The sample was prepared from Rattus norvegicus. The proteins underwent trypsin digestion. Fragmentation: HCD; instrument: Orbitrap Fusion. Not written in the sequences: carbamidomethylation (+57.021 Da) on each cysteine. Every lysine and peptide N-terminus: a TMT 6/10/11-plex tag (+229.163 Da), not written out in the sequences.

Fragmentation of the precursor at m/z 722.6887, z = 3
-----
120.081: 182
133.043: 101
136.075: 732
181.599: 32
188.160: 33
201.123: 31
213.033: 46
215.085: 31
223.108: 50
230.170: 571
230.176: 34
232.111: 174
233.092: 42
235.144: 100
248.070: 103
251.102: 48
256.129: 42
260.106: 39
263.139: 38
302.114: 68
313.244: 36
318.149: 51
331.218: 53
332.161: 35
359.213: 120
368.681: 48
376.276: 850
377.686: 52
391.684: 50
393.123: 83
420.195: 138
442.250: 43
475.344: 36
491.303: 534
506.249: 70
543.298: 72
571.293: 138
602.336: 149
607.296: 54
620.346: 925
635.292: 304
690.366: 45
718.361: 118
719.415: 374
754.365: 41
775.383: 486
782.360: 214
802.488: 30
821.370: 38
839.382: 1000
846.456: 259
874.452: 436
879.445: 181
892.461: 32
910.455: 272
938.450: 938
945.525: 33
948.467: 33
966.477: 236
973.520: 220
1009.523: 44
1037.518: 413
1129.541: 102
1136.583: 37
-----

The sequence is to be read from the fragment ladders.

The precursor m/z of 722.6887 at charge 3+ translates to a neutral mass of 2165.044 Da.

Reading the y ions from the C-terminus, with water plus a proton (19.018) as the start:
y1 376.276: +357.258 = K(+229.16)
y2 491.303: +115.027 = D
y3 620.346: +129.043 = E
y4 719.415: +99.069 = V
y5 879.445: +160.030 = C(+57.02)
y6 966.477: +87.032 = S
y7 1129.541: +163.064 = Y
Whole peptide (MH+) minus the last y ion: 1036.51 = unidentified residues

Here is the b series, read from the N-terminus and starting from a proton (1.007):
b1 359.213: +358.206 = E with the terminal +229.16
b2 506.249: +147.036 = M(+15.99)
b3 635.292: +129.043 = E
b4 782.360: +147.068 = F
b5 839.382: +57.022 = G
b6 938.450: +99.068 = V
b7 1037.518: +99.068 = V

The peptide EM[Oxidation]EFGVVYSCVEDK is the match, with a theoretical mass of 2165.043 Da.

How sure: very strong, 99%
Fragment ions: 376.276 y1, 491.303 y2, 620.346 y3, 719.415 y4, 879.445 y5, 966.477 y6, 1129.541 y7, 359.213 b1, 506.249 b2, 635.292 b3, 782.360 b4, 839.382 b5, 938.450 b6, 1037.518 b7, 602.336 y3-H2O, 948.467 y6-H2O, 442.250 b2-CH4SO, 571.293 b3-CH4SO, 718.361 b4-CH4SO, 775.383 b5-CH4SO, 821.370 b5-H2O, 874.452 b6-CH4SO, 973.520 b7-CH4SO, 1136.583 b8-CH4SO, 331.218 a1, 607.296 a3, 754.365 a4, 910.455 a6, 1009.523 a7, 223.108 internal YS-CO, 232.111 internal CV-CO, 233.092 internal YS-H2O, 235.144 internal VY-CO, 248.070 internal SC, 251.102 internal YS, 260.106 internal CV, 263.139 internal VY, 120.081 F immonium, 133.043 C(cam) immonium, 136.075 Y immonium, 230.170 intact tag